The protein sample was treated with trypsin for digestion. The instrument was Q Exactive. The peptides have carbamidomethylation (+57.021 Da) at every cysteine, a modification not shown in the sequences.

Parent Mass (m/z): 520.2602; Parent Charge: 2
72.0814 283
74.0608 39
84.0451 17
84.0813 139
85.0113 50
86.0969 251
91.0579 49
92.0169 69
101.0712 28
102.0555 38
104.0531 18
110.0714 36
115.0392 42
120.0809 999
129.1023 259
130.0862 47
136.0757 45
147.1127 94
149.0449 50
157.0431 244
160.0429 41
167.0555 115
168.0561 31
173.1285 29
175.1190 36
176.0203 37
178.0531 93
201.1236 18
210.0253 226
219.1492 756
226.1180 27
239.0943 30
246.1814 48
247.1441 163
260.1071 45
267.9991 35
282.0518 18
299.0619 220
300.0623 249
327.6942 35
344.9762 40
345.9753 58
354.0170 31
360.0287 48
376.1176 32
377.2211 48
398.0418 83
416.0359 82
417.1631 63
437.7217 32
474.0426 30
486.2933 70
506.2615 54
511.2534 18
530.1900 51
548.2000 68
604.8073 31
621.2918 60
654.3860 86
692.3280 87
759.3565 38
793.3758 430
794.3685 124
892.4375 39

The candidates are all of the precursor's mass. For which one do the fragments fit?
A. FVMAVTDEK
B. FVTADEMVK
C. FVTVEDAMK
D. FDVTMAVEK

B

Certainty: confident
What each peak is: 72.0814 V immonium; 74.0608 T immonium; 84.0451 E-H2O immonium; 84.0813 K-NH3 immonium; 102.0555 E immonium; 104.0531 M immonium; 120.0809 F immonium; 129.1023 y1-H2O; 130.0862 y1-NH3; 147.1127 y1; 173.1285 internal VT-CO; 201.1236 internal VT; 219.1492 a2; 246.1814 y2; 247.1441 b2; 376.1176 internal DEM; 377.2211 y3; 417.1631 internal TADE; 437.7217 y8-H2O^2; 506.2615 y4; 511.2534 precursor-H2O^2; 621.2918 y5; 692.3280 y6; 793.3758 y7; 892.4375 y8